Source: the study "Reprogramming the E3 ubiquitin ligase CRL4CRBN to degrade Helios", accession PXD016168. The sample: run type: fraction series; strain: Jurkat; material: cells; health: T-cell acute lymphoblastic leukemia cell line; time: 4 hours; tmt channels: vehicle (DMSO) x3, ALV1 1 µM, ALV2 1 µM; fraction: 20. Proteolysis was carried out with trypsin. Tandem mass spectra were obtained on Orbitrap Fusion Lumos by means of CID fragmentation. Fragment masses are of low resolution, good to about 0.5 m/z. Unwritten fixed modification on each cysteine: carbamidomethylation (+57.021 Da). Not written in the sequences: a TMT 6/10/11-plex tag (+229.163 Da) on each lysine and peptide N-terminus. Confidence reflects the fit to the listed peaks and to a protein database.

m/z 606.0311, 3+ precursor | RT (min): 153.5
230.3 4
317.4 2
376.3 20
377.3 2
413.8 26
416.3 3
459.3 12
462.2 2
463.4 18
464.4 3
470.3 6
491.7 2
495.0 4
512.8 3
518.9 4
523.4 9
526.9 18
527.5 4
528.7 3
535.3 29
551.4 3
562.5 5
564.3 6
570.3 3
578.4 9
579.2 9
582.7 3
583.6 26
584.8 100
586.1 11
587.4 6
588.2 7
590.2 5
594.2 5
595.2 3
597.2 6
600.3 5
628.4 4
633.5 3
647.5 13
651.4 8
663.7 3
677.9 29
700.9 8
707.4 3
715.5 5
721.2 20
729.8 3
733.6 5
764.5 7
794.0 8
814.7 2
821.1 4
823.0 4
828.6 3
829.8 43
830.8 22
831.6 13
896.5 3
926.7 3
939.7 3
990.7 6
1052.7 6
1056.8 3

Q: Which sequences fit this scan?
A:
1. RPVEDLILQM(ox)K	firm, 99%

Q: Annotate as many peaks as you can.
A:
* 376.3 = y(1)+
* 523.4 = y(2)+
* 651.4 = y(3)+
* 764.5 = y(4)+
* 990.7 = y(6)+
* 413.8 = b(5)++
* 939.7 = b(6)+
* 470.3 = b(6)++
* 1052.7 = b(7)+
* 526.9 = b(7)++
* 583.6 = b(8)++
* 647.5 = b(9)++
* 721.2 = b(10)++
* 377.3 = y(1)+ isotope